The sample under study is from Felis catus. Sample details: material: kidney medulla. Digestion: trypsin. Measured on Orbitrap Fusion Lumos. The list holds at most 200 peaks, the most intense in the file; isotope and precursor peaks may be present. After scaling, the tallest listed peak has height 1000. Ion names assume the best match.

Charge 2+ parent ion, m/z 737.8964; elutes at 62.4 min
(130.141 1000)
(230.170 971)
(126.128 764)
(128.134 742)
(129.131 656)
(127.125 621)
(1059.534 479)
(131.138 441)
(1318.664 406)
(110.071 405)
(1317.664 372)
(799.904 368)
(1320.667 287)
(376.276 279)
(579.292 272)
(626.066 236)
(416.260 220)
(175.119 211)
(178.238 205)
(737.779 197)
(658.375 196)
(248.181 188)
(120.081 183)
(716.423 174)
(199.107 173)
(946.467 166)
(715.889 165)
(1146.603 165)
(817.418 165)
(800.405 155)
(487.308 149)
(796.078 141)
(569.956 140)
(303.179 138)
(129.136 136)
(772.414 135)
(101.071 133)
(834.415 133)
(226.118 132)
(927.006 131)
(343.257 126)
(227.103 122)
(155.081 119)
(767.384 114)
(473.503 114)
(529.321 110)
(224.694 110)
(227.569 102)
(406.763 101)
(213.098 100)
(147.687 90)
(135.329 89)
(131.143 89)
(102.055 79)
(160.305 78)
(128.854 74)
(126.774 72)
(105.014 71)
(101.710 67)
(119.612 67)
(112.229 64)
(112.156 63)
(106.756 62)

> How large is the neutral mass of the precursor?
Using (m/z − 1.00728) × 2, the mass is 1473.778 Da.

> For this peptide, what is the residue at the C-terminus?
That is arginine (R).

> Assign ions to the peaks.
y1 +R 175.119; y2 +Q 303.179; y3 +I 416.260; y7 817.418; y8 +E 946.467; b3 +[TMT6plex]-WLE 658.375; b4 +N 772.414; b7 +GTE 1059.534; immonium Q 101.071; immonium E 102.055; intact tag 230.170; reporter 126.128; reporter 127.125; reporter 128.134; reporter 129.131; reporter 129.136; reporter 130.141; reporter 131.138; reporter 131.143

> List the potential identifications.
[TMT6plex]-WLENGTEIQR (prob. 0.99)

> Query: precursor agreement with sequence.
That is an error of +0.2 ppm, since the calculated m/z is 737.8962.

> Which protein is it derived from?
Aspartoacylase (ASPA, A0ABI7ZW34), residues 34 to 43.